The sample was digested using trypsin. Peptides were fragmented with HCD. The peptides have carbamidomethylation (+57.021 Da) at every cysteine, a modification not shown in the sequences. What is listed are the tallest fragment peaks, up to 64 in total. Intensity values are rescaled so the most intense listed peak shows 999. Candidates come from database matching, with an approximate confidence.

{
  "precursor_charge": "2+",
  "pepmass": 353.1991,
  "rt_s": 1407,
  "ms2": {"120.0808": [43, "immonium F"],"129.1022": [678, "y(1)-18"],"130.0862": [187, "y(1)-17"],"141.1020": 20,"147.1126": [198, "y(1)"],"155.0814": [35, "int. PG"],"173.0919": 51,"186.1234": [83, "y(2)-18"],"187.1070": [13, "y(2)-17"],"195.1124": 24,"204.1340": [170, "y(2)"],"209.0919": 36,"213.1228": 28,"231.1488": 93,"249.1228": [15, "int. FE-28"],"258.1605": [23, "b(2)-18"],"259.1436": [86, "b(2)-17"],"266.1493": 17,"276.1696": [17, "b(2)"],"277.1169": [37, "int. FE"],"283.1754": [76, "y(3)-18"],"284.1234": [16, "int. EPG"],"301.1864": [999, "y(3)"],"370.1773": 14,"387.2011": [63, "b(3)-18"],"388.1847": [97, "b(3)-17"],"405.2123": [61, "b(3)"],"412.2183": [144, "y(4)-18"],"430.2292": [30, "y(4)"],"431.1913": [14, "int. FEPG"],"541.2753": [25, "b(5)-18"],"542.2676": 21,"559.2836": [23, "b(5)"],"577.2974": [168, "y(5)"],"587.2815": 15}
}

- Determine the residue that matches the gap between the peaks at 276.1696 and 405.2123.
  The observed gap, 129.0427, agrees with the residue mass of glutamate (E), 129.0426.

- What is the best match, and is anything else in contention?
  {"KFEPGK": "99%"}